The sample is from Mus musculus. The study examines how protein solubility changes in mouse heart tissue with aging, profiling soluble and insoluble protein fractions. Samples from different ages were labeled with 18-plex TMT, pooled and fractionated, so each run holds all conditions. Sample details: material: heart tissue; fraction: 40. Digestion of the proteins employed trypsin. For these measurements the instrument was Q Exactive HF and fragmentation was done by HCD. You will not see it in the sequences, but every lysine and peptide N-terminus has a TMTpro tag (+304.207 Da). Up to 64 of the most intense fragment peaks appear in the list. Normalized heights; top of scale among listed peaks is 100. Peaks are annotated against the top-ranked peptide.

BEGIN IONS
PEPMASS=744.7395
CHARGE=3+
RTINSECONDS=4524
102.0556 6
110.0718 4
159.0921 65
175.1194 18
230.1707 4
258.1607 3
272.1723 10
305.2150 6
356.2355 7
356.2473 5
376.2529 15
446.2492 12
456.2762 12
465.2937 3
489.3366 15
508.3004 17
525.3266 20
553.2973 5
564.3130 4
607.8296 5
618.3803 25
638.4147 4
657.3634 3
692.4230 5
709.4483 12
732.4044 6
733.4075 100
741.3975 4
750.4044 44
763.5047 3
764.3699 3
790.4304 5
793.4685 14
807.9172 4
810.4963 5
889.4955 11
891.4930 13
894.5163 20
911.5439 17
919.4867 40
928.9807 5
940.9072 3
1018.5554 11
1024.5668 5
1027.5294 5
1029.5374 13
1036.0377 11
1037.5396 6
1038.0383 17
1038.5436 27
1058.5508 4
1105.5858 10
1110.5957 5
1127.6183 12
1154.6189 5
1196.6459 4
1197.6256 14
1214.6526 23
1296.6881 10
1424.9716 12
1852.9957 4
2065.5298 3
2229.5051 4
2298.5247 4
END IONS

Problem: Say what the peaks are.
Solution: 175.1194 y(1) +R, 272.1723 y(2) +P, 525.3266 y(4) +PR, 638.4147 y(5) +L, 709.4483 y(6) +A, 810.4963 y(7) +T, 911.5439 y(8) +T, 456.2762 y(8)^2+, 1127.6183 y(10) +SE, 564.3130 y(10)^2+, 1214.6526 y(11) +S, 607.8296 y(11)^2+, 657.3634 y(12)^2+ +V, 750.4044 y(13)^2+ +W, 807.9172 y(14)^2+ +D, 928.9807 y(16)^2+ +LE, 376.2529 b(1) +A, 489.3366 b(2) +L, 618.3803 b(3) +E, 733.4075 b(4) +D, 919.4867 b(5) +W, 1018.5554 b(6) +V, 1105.5858 b(7) +S, 508.3004 y(4)-NH3, 692.4230 y(6)-NH3, 793.4685 y(7)-NH3, 894.5163 y(8)-NH3, 1110.5957 y(10)-NH3, 1196.6459 y(11)-H2O, 1197.6256 y(11)-NH3, 1296.6881 y(12)-NH3, 741.3975 y(13)-H2O^2+, 891.4930 a(5), 102.0556 E immonium, 159.0921 W immonium, 305.2150 cleaved tag

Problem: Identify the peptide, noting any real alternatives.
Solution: ALEDWVSSETTALPRPR
Estimated probability: 0.99